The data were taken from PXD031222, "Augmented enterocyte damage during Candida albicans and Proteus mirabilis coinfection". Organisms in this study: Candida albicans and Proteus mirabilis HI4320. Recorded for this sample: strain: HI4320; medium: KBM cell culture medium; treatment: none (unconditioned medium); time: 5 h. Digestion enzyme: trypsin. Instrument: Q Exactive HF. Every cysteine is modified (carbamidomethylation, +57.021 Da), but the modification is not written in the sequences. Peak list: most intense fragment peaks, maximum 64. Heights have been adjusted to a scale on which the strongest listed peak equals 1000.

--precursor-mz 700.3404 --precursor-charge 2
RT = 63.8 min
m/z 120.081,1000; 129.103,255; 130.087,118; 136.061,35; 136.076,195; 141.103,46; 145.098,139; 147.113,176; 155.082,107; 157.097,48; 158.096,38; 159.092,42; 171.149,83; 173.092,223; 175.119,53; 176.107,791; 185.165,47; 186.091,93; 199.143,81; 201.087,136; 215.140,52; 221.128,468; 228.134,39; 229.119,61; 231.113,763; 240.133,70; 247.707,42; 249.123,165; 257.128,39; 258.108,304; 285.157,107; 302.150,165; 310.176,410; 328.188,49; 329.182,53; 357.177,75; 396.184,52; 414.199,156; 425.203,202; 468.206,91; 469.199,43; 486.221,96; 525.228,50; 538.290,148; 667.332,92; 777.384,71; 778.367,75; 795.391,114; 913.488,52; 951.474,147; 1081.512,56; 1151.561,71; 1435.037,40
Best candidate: FTAEGVQEIDYK (secure, 99%)
Mods: none | Formula: C63H94N14O22 | Precursor error: -0.3 ppm | Intensity explained: 75% | Bond coverage: 8 of 11 | Protein: Small ribosomal subunit protein bS18 (rpsR, B4F277) | Taxon: Proteus mirabilis | Neutral mass: 1398.666 Da
Peak identities: {"120.081": "imm(F)", "231.113": "b(2)-H2O", "221.128": "a(2)", "310.176": "y(2)", "258.108": "internal QE", "129.103": "y(1)-H2O", "173.092": "internal TA", "425.203": "y(3)", "136.076": "imm(Y)", "147.113": "y(1)", "302.150": "b(3)-H2O", "249.123": "b(2)", "414.199": "internal EGVQ", "538.290": "y(4)", "951.474": "y(8)", "145.098": "internal TA-CO", "201.087": "internal AE", "130.087": "y(1)-NH3", "795.391": "y(6)", "285.157": "internal GVQ", "155.082": "internal TA-H2O", "486.221": "internal QEID", "667.332": "y(5)", "778.367": "y(6)-NH3", "357.177": "internal VQE", "1151.561": "y(10)", "777.384": "y(6)-H2O", "229.119": "internal ID", "157.097": "internal GV", "228.134": "internal VQ"}